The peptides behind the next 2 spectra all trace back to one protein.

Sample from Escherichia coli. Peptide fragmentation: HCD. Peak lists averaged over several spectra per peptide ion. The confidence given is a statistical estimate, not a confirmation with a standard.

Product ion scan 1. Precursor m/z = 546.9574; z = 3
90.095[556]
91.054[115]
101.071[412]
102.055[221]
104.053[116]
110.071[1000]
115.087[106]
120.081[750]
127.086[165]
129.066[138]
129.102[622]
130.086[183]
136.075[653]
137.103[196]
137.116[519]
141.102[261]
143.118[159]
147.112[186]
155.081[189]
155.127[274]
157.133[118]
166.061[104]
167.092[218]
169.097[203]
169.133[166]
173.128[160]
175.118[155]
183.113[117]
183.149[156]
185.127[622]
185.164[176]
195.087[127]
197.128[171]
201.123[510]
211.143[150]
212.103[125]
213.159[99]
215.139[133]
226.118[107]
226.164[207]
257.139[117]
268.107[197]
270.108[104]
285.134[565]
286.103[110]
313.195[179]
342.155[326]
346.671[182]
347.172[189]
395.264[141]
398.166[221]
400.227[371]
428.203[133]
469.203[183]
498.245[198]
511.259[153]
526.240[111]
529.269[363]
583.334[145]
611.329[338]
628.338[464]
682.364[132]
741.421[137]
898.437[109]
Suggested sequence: FHGVGLATDIVESSAK(+8)
Confidence: high, 99%
Fragment assignments:
- 102.055: imm(E)
- 110.071: imm(H)
- 120.081: imm(F)
- 137.116: y1-H2O
- 155.127: y1
- 226.164: y2
- 257.139: a2
- 285.134: b2
- 313.195: y3
- 342.155: b3
- 400.227: y4
- 498.245: b5
- 511.259: y5-H2O
- 529.269: y5
- 583.334: a6
- 611.329: b6
- 628.338: y6
- 682.364: b7
- 741.421: y7
- 898.437: b9

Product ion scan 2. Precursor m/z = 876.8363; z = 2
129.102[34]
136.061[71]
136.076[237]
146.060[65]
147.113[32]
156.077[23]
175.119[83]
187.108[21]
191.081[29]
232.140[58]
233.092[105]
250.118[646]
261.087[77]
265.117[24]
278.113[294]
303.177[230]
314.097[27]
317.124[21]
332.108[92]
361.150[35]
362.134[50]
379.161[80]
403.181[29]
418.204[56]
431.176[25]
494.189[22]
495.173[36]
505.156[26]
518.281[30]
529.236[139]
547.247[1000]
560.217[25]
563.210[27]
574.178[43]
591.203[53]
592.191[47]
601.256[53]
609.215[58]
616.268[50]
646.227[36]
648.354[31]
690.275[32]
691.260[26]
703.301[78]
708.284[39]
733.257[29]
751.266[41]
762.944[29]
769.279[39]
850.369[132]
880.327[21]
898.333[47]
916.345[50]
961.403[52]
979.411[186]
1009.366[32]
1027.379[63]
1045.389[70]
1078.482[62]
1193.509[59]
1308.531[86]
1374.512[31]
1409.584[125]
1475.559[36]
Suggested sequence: NYTDDVEFSC(diox)EDAGR
Confidence: high, 99%
Fragment assignments:
- 136.076: imm(Y)
- 175.119: y1
- 232.140: y2
- 250.118: a2
- 261.087: b2-NH3
- 265.117: internal-YT
- 278.113: b2
- 303.177: y3
- 314.097: internal-TDD-H2O
- 332.108: internal-TDD
- 361.150: b3-H2O
- 362.134: b3-NH3
- 379.161: b3
- 418.204: y4
- 431.176: internal-TDDV
- 494.189: b4
- 495.173: internal-YTDD
- 529.236: y5-H2O
- 547.247: y5
- 591.203: b5-H2O
- 592.191: b5-NH3
- 609.215: b5
- 690.275: b6-H2O
- 691.260: b6-NH3
- 708.284: b6
- 751.266: y7-H2O
- 769.279: y7
- 898.333: y8-H2O
- 916.345: y8
- 1027.379: y9-H2O
- 1045.389: y9
- 1374.512: y12
- 1475.559: y13

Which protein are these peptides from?
2-isopropylmalate synthase (leuA, P09151).

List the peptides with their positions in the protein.
NYTDDVEFSCEDAGR (131-145), FHGVGLATDIVESSAK (475-490).

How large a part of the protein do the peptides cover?
Sequence coverage is 6% (31 of 523 residues).